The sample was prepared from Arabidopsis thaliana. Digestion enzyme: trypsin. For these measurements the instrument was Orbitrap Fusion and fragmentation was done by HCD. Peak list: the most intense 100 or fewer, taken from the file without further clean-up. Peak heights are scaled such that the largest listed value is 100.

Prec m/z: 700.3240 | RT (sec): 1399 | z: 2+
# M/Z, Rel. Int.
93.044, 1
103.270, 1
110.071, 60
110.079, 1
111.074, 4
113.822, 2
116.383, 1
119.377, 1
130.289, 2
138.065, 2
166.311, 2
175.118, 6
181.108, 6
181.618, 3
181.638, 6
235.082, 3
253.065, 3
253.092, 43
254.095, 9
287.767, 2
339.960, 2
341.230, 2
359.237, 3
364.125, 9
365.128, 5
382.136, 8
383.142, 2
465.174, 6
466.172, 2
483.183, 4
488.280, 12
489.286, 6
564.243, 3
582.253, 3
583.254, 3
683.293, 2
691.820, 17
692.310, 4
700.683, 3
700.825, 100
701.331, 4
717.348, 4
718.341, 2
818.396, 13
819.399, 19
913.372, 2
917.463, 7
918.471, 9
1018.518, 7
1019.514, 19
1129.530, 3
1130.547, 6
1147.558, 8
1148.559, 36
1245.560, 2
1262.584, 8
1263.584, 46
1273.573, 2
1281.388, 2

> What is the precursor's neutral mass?
Using (m/z − 1.00728) × 2, the mass is 1398.633 Da.

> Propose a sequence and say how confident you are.
#1 HDETVTNDEIAR [99%]

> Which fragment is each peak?
110.07 = imm. H, 253.09 = b(2), 691.82 = parent-NH3²⁺, 818.40 = y(7), 488.28 = y(4), 364.13 = b(3)-H2O, 254.10 = b(2)+i, 1262.58 = y(11), 382.14 = b(3), 1147.56 = y(10), 917.46 = y(8), 1018.52 = y(9), 175.12 = y(1), 465.17 = b(4)-H2O, 1130.55 = y(10)-NH3, 489.29 = y(4)+i, 365.13 = b(3)-H2O+i, 111.07 = imm. H+i, 717.35 = y(6), 483.18 = b(4), 564.24 = b(5)-H2O, 235.08 = b(2)-H2O, 359.24 = y(3), 582.25 = b(5), 1129.53 = y(10)-H2O, 383.14 = b(3)+i, 1245.56 = y(11)-NH3, 683.29 = b(6), 341.23 = y(3)-H2O